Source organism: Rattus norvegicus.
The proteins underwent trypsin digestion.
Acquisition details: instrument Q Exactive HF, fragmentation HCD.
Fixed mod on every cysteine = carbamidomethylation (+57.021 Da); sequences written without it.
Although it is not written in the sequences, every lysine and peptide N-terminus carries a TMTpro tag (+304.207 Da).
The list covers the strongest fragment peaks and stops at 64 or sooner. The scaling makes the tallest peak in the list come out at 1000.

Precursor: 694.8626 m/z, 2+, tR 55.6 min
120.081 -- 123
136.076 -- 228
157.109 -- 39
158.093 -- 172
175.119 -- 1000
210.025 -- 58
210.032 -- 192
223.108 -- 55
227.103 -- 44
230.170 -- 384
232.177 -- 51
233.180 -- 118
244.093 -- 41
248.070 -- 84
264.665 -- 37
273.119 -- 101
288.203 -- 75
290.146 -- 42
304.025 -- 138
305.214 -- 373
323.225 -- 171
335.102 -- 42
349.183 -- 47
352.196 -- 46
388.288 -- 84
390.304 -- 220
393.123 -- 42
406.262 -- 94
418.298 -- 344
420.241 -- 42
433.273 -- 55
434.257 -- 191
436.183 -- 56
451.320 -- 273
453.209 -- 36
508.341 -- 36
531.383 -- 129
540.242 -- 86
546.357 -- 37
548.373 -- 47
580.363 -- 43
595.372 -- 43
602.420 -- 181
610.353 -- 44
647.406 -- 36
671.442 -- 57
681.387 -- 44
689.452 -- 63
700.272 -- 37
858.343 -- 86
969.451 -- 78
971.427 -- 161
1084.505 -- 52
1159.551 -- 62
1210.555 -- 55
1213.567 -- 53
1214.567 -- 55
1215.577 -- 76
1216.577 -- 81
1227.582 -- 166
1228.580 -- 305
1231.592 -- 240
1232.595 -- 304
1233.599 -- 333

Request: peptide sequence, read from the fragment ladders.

The precursor at m/z 694.8626, charge 2+, has a neutral mass of 1387.711 Da.

y fragments, read from the C-terminus, starting with one water and one proton (19.018):
y1 175.119: +156.101 = R
y2 290.146: +115.027 = D
y3 453.209: +163.063 = Y
y4 540.242: +87.033 = S
y5 700.272: +160.030 = C(+57.02)
y7 858.343: +158.071 = tentatively A + S, or G + T, order unknown
y8 971.427: +113.084 = L/I
Step from the last y ion to MH+: 417.29 = L/I with the terminal +304.21

Reading the b ions from the N-terminus, with a proton (1.007) as the start:
b1 418.298: +417.291 = L/I with the terminal +304.21
b2 531.383: +113.085 = L/I
b3 602.420: +71.037 = A
b4 689.452: +87.032 = S

For the matched peptide, ILASCSYDR, the calculated mass is 1387.709 Da. The ladders do not distinguish L from I.

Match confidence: secure
Assigned peaks: 175.119 = y1 | 305.214 = tag ion | 418.298 = b1 | 136.076 = immonium Y | 390.304 = a1 | 602.420 = b3 | 158.093 = y1-NH3 | 971.427 = y8 | 531.383 = b2 | 273.119 = y2-NH3 | 540.242 = y4 | 858.343 = y7 | 689.452 = b4 | 671.442 = b4-H2O | 436.183 = y3-NH3 | 290.146 = y2 | 335.102 = internal SCS | 157.109 = y1-H2O | 700.272 = y5 | 453.209 = y3